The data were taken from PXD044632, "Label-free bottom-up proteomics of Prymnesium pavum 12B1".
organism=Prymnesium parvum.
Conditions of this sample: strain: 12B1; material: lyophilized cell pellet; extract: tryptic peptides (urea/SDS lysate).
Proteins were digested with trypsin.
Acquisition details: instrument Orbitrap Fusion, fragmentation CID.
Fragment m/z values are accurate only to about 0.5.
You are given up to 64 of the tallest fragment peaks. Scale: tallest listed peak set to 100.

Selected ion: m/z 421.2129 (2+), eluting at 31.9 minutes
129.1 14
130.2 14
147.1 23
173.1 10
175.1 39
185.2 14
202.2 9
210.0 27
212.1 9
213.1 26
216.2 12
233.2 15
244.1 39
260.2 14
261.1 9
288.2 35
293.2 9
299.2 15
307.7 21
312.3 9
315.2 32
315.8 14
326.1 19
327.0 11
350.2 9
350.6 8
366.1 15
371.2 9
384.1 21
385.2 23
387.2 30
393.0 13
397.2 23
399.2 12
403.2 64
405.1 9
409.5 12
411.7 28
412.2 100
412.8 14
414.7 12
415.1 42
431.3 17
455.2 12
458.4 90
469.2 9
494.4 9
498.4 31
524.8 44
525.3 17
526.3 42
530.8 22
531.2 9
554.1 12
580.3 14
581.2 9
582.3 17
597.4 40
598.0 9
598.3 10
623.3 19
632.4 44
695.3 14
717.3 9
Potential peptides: {"[Acetyl]-MAAEHLK": "99%"}
Formula: C36H60N10O11S
Calculated mass: 840.4164 Da
Error: -6.1 ppm
Share of listed intensity explained: 23%
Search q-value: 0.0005
Source protein: Cyclic nucleotide-binding domain-containing protein (AB1Y20_014120, A0AB34IH09)
Position in protein: 1-7
Residues the ladder does not order: M1-A2
Identified fragments: 129.1 [y1-H2O] | 147.1 [y1] | 260.2 [y2] | 288.2 [a3] | 397.2 [y3] | 412.2 [precursor-H2O++] | 526.3 [y4] | 582.3 [b5] | 597.4 [y5] | 695.3 [b6]